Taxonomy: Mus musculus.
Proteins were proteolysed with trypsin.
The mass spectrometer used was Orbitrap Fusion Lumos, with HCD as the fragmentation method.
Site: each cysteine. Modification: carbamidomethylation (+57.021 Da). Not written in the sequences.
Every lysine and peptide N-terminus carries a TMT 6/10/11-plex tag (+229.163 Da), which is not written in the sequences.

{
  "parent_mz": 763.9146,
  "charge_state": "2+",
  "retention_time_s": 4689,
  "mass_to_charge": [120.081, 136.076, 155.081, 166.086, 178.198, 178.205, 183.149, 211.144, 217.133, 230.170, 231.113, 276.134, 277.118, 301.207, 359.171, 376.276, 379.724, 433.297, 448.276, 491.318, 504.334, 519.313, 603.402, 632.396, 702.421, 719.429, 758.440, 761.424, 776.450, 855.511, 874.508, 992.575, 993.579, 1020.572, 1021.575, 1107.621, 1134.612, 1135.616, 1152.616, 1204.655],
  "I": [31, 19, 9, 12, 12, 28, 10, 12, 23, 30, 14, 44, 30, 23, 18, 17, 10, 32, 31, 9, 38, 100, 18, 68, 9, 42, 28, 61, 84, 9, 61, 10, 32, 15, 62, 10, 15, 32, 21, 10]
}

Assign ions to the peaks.
y1+ +F 166.086, b1+ +A 301.207, b2+ +F 448.276, b3+ +A 519.313, b4+ +I 632.396, b5+ +S 719.429, b6+ +G 776.450, b8+ +PF 1020.572, b9+ +N 1134.612, y2-H2O+ 276.134, y2-NH3+ 277.118, b6-H2O+ 758.440, a3+ 491.318, a8+ 992.575, int. GP 155.081, int. PFN 359.171, F immonium 120.081, tag ion 230.170

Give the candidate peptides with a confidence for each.
- AFAISGPFNVQF, probability 0.99